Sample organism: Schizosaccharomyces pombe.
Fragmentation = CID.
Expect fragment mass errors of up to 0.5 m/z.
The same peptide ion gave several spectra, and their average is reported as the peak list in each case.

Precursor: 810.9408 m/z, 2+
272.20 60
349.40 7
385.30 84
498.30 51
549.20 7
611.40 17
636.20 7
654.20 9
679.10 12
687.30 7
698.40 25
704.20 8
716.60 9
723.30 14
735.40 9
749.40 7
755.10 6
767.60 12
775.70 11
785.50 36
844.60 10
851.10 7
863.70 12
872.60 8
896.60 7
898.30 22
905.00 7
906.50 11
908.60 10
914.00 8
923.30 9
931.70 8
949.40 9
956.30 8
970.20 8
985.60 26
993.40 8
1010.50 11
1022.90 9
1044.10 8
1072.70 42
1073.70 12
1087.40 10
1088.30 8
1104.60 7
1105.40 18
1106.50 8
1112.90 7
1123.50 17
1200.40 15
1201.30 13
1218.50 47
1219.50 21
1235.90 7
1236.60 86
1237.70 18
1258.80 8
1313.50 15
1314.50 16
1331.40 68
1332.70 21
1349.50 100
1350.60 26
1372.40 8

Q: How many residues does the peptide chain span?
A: Residue count: 14.

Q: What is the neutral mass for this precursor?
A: Subtract 1.00728 from the m/z and multiply the result by 2: 1619.867 Da.

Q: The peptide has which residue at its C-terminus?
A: That is arginine (R).

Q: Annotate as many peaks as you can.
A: 272.20 y2+; 385.30 y3+; 498.30 y4+; 549.20 b4+; 611.40 y5+; 636.20 b5+; 698.40 y6+; 723.30 b6+; 785.50 y7+; 923.30 b8+; 985.60 y9+; 993.40 b9-NH3+; 1010.50 b9+; 1072.70 y10+; 1073.70 y10+ isotope; 1123.50 b10+; 1218.50 b11-H2O+; 1219.50 b11-H2O+ isotope; 1236.60 b11+; 1237.70 b11+ isotope; 1258.80 y11+; 1332.70 b12-NH3+; 1349.50 b12+; 1350.60 b12+ isotope

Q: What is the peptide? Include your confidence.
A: TFNWSSLSSILLPR [almost certain, 99%]